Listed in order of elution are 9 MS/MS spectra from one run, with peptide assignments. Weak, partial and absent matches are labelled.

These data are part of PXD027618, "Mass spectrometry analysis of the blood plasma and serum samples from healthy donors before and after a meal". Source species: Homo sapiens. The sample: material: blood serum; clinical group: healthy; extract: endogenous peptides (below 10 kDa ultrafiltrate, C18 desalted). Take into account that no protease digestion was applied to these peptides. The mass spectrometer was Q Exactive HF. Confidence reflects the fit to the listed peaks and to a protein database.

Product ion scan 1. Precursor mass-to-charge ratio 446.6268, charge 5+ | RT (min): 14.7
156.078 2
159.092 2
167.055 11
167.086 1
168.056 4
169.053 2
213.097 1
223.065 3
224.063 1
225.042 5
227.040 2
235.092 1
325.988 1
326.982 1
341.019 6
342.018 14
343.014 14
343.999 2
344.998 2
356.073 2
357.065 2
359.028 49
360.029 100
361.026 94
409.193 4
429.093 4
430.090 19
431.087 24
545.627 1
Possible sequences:
1) RHDWGHEKQRKHNLGHGH (confidence 0.60)
2) anything else (confidence 0.40)
Observed mass: 2228.098 Da
Annotation: 409.193 [b3], 159.092 [immonium W], 156.078 [y1], 545.627 [y14+++], 213.097 [y2]

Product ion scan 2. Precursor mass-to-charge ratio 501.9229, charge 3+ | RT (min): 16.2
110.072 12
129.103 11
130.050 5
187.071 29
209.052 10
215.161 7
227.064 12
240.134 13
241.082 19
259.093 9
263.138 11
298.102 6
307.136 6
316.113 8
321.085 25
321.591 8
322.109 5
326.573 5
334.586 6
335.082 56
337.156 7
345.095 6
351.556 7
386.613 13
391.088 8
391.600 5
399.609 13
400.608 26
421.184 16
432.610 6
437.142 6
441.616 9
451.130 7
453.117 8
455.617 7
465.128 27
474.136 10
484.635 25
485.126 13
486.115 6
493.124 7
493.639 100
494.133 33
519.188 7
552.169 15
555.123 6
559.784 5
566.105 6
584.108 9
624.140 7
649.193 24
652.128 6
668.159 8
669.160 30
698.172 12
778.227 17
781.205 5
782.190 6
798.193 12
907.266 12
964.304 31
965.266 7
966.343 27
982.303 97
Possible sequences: unassigned
Observed mass: 1502.747 Da

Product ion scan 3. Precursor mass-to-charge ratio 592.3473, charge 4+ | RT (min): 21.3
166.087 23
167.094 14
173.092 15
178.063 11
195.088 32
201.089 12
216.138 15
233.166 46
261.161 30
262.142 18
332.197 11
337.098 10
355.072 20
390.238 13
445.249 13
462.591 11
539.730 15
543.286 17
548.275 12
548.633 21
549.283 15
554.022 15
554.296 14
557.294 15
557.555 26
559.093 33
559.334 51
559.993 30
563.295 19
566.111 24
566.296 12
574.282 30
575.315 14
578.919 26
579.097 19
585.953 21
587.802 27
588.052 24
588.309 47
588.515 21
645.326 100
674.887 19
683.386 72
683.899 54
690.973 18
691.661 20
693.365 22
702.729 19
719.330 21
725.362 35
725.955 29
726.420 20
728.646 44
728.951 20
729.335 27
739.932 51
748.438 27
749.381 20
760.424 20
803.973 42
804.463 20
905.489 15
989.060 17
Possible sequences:
1) IFRPKHTRISELKAEAVKKD (confidence 0.90)
Mass error: +0.3 ppm
Observed mass: 2365.360 Da
Annotation: 683.386 [b11++], 739.932 [b12++], 233.166 [a2], 803.973 [b13++], 261.161 [b2], 559.993 [b14+++], 760.424 [y7], 674.887 [b11-NH3++], 262.142 [y2], 989.060 [b17++], 390.238 [y3]

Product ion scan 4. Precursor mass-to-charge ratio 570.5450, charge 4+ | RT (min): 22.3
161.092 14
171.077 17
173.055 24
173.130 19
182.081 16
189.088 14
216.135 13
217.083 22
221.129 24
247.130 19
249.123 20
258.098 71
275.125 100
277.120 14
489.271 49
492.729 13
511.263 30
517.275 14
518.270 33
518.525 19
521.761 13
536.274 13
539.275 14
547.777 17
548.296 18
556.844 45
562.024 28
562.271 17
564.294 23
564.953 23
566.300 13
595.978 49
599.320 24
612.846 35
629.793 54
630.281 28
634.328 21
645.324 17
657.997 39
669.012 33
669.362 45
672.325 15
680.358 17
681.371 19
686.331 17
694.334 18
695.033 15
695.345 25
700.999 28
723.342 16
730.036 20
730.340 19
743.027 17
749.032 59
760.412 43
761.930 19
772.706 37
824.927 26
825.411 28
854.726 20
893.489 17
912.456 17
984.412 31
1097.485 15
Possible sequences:
1) HHPETSRPDSNIYKKPPIY (confidence 0.90)
Mass error: +0.6 ppm
Observed mass: 2278.151 Da
Annotation: 275.125 [b2], 629.793 [b11++], 489.271 [y4], 669.362 [y11++], 669.012 [y17+++], 247.130 [a2], 686.331 [b12++], 182.081 [y1]

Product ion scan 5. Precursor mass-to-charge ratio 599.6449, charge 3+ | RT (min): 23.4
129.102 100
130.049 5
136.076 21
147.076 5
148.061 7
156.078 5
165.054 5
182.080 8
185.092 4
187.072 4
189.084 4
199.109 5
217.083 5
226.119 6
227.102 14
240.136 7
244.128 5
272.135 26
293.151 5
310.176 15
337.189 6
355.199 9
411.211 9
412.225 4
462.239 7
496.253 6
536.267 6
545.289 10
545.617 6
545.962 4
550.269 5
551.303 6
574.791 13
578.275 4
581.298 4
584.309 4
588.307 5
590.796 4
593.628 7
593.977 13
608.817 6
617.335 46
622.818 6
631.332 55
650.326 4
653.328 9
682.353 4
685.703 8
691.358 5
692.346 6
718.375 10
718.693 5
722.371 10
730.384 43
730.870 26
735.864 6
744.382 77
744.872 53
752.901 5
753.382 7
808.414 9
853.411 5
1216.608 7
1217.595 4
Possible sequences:
1) RDPNHFRPAGLPEKY (confidence 0.90)
Mass error: +0.6 ppm
Observed mass: 1795.913 Da
Annotation: 744.382 [b13++], 631.332 [b11++], 272.135 [b2], 136.076 [immonium Y], 310.176 [y2], 593.977 [p-NH3+++], 574.791 [b10++], 355.199 [internal PEK], 808.414 [b14++], 182.080 [y1], 462.239 [b7++], 226.119 [internal PAG], 735.864 [b13-NH3++], 337.189 [internal PEK-H2O], 622.818 [b11-NH3++], 536.267 [y4], 147.076 [y2-NH3++], 293.151 [y2-NH3]

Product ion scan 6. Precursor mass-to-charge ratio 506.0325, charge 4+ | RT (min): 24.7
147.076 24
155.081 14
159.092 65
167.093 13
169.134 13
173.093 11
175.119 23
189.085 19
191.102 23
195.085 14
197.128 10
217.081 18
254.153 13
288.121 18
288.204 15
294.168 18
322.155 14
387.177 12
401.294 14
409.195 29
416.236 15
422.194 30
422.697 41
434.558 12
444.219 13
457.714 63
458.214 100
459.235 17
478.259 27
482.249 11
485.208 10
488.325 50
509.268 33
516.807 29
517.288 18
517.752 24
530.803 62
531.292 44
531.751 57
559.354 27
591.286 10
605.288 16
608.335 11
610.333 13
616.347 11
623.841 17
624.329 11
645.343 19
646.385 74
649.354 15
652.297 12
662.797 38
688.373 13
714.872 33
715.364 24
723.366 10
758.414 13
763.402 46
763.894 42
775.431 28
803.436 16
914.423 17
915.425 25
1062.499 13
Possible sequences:
1) SSKITHRIHWESASLLR (confidence 0.99)
Mass error: +2.1 ppm
Observed mass: 2020.101 Da
Annotation: 646.385 [y6], 159.092 [immonium W], 530.803 [b9++], 488.325 [y4], 775.431 [y7], 559.354 [y5], 147.076 [a2], 175.119 [y1], 288.121 [internal ESA], 517.288 [b5], 623.841 [b10++], 803.436 [y13++], 416.236 [b10+++], 288.204 [y2], 401.294 [y3], 688.373 [b11++], 758.414 [y7-NH3], 616.347 [b16+++], 723.366 [b12-NH3++]

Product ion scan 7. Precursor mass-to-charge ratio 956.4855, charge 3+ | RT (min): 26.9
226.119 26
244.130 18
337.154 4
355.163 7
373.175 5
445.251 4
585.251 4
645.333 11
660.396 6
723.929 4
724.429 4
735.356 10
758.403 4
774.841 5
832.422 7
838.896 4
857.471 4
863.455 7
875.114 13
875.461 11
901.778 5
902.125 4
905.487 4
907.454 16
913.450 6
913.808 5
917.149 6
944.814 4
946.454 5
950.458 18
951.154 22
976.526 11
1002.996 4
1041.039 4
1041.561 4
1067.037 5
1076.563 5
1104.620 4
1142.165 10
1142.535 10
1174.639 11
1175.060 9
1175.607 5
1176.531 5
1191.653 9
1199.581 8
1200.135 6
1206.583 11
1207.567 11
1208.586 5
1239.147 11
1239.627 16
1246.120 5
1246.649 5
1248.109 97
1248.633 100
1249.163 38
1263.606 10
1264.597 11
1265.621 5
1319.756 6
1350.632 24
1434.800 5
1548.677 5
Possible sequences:
1) (ac)-SDKPDMAEIEKFDKSKLKKTETQE (confidence 0.85)
2) anything else (confidence 0.15)
Mass error: +2.7 ppm
Observed mass: 2866.435 Da
Annotation: 1239.627 [y21-NH3++], 1239.147 [y21-H2O++], 976.526 [y8], 1174.639 [y10-NH3], 735.356 [y6], 1191.653 [y10], 355.163 [b3-H2O], 863.455 [y7], 832.422 [y21+++], 1319.756 [y11], 1067.037 [b18++], 1076.563 [y18++], 1246.120 [b21++], 1434.800 [y12], 946.454 [b16++], 1548.677 [b13], 373.175 [b3], 774.841 [b13++], 585.251 [b5], 1104.620 [y9], 838.896 [b14++], 1002.996 [b17++]

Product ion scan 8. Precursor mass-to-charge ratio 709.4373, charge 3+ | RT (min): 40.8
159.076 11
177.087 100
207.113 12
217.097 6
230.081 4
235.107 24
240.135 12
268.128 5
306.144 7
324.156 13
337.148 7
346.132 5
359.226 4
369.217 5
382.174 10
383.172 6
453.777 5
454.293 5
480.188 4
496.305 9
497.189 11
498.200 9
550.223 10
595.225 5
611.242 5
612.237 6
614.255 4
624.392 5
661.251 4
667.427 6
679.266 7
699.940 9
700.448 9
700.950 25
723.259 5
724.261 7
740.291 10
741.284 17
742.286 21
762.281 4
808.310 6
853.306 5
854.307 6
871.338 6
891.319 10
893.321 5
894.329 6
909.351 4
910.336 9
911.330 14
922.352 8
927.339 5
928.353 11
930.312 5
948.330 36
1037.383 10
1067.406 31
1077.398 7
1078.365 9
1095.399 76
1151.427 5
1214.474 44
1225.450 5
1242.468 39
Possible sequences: not identified
Observed mass: 2125.290 Da

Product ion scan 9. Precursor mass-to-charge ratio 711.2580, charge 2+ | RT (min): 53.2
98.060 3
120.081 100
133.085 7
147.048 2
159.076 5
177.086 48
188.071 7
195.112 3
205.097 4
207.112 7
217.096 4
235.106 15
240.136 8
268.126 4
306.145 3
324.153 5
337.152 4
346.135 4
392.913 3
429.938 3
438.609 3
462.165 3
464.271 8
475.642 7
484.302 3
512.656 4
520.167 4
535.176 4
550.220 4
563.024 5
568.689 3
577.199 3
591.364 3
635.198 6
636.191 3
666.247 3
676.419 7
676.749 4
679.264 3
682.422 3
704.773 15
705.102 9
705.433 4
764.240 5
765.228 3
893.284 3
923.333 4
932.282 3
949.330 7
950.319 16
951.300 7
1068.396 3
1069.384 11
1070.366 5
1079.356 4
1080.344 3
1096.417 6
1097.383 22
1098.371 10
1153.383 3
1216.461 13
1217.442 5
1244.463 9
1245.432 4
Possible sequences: no peptide assigned
Observed mass: 1420.501 Da